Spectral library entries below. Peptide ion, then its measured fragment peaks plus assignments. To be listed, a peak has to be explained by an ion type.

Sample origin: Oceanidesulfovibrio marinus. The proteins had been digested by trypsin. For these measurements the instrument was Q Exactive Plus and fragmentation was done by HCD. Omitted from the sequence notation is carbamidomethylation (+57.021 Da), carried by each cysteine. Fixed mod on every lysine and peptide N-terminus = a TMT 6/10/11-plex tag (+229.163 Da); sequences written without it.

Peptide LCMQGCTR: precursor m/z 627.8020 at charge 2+
101.0711 5 [imm(Q)] / 104.0532 5 [imm(M)] / 112.0871 13 [imm(R-17)] / 133.0428 15 [imm(C(cam))] / 157.1080 4 [y1-18] / 158.0922 22 [y1-17] /
175.1187 65 [y1] / 230.1699 100 [cleaved tag] / 259.1396 27 [y2-17] / 276.1658 9 [y2] / 315.2585 28 [a1] / 343.2537 40 [b1] /
419.1701 6 [y3-17] / 475.2890 4 [a2] / 476.1908 7 [y4-17] / 493.2179 10 [y4] / 503.2842 24 [b2] / 606.3312 6 [a3] /
618.7996 12 [prec-18^2] / 619.2862 13 [prec-17^2] / 621.2764 8 [y5] / 634.3246 19 [b3] / 734.3851 6 [a4] / 752.3188 11 [y6] /
762.3839 25 [b4] / 819.4054 20 [b5] / 912.3470 42 [y7] / 951.4376 6 [a6] / 979.4333 15 [b6] / 1052.4854 5 [a7] /
1080.4725 9 [b7]
P(correct): 0.99

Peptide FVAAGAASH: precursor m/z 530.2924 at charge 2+
110.0718 48 [imm(H)] / 120.0812 4 [imm(F)] / 156.0770 100 [y1] / 159.0762 1 [internal AS] / 225.0984 19 [y2-18] / 230.1704 19 [cleaved tag] /
243.1090 32 [y2] / 296.1357 2 [y3-18] / 314.1459 5 [y3] / 349.2447 2 [a1] / 377.2388 9 [b1] / 385.1839 1 [y4] /
442.2045 2 [y5] / 448.3127 2 [a2] / 476.3075 9 [b2] / 513.2442 2 [y6] / 521.2883 7 [prec-18^2] / 547.3447 11 [b3] /
584.2780 1 [y7] / 618.3820 9 [b4] / 675.4033 19 [b5] / 718.4451 4 [a6] / 746.4407 25 [b6] / 789.4836 2 [a7] /
817.4777 20 [b7] / 876.5138 3 [a8] / 886.5001 3 [b8-18] / 904.5108 12 [b8]
P(correct): 0.99